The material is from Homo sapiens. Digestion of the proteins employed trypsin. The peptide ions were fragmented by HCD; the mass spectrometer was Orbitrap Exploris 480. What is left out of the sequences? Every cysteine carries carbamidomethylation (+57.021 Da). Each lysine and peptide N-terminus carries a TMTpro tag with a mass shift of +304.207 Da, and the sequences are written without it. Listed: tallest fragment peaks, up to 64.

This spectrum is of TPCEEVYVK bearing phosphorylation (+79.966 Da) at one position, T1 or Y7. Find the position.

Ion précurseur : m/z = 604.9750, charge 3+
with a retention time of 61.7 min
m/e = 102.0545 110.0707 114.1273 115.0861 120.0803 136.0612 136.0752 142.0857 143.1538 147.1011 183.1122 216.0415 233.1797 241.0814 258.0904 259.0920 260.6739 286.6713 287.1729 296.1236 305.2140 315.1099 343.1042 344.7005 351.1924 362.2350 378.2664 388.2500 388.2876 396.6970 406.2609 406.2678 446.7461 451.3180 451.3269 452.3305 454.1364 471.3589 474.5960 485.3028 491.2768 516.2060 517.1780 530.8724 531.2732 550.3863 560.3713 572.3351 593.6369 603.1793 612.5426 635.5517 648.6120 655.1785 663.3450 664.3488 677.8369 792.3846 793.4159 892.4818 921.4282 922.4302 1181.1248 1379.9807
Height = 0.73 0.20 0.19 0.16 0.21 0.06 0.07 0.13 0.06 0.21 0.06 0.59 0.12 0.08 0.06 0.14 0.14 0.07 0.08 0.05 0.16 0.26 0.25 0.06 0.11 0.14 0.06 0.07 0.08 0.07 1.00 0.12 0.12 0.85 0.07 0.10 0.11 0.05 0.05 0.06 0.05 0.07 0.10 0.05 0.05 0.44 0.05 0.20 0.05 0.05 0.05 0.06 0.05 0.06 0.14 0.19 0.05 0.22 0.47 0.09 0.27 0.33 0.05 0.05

b1 at 406.2609, y3 at 793.4159 and b5 at 921.4282 will fit Y7 but will not fit T1. The residue carrying it is Y7: TPCEEVY[Phospho]VK.

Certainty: near certain
Identified fragments: 451.3180 (y1), 550.3863 (y2), 793.4159 (y3), 892.4818 (y4), 446.7461 (y4^2), 406.2609 (b1), 663.3450 (b3), 792.3846 (b4), 921.4282 (b5), 485.3028 (b2-H2O), 378.2664 (a1), 102.0545 (Imm-E), 136.0752 (Imm-Y), 216.0415 (Imm-Y(ph)), 305.2140 (whole tag)